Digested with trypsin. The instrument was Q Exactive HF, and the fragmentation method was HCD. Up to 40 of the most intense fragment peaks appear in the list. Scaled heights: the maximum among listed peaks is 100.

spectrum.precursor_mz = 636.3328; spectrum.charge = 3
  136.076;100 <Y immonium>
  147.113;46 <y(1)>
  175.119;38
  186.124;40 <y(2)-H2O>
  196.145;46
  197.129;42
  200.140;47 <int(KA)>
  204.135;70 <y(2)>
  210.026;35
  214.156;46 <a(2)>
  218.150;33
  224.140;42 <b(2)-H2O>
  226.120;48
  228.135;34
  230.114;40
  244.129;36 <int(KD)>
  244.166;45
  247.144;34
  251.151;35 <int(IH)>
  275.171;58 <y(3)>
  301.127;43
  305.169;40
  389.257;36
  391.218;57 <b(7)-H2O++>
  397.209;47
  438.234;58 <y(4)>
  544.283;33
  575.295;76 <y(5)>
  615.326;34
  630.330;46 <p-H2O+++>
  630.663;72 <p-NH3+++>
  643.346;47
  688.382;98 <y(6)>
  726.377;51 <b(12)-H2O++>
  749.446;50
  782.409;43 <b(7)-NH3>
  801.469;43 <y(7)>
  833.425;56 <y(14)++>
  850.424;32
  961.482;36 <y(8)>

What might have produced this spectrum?
QLKDKADFC(+57.02)IIHYAGK
Match confidence: very high, 99%

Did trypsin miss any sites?
Yes, 2: after K3 and K5.